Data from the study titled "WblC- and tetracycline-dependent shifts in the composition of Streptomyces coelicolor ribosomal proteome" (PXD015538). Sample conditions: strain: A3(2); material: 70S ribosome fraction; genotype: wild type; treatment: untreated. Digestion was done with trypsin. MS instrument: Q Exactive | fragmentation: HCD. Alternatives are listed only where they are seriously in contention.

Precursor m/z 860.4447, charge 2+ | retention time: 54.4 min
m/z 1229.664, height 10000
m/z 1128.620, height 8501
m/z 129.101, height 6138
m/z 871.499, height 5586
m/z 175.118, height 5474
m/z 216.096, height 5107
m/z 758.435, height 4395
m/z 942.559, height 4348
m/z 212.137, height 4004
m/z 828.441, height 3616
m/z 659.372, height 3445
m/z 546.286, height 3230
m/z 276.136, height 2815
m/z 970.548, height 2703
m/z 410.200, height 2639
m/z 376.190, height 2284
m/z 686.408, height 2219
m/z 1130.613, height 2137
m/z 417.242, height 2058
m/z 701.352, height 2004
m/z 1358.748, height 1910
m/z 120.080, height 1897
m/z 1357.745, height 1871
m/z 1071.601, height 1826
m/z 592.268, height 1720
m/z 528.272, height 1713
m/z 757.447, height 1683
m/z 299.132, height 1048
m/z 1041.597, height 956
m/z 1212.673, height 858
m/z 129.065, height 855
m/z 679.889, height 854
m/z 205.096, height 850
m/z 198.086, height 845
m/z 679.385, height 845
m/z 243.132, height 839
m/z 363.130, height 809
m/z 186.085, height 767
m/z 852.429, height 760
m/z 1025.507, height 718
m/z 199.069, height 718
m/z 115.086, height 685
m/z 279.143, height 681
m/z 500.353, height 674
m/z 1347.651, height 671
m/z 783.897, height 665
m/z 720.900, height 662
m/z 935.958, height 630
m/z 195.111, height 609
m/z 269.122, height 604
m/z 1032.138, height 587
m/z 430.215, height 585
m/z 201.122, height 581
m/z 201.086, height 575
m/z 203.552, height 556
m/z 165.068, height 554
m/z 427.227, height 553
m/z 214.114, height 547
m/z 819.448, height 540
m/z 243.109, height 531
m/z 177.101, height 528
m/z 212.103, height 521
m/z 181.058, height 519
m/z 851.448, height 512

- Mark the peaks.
  y1 = 175.12, y3 = 417.24, y4 = 546.29, y5 = 659.37, y6 = 758.44, y8 = 942.56, y9 = 1071.60, y10 = 1128.62, y11 = 1229.66, y12 = 1357.75, y12^2 = 679.39, b2 = 216.10, b3 = 363.13, b5 = 592.27, y4-H2O = 528.27, b2-H2O = 198.09, b2-NH3 = 199.07, b3-CH4SO = 299.13, b4-CH4SO = 427.23, p-CH4SO^2 = 828.44, p-H2O^2 = 851.45, int. EA = 201.09, int. IE = 243.13, int. M(ox)K = 276.14, y12^2 isotope = 679.89, y12 isotope = 1358.75

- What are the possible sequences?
  1. TNM(ox)KTGEALVIELER - confident

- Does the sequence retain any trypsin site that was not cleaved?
  1, on the C-terminal side of K4.

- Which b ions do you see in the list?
  b2, b3 and b5.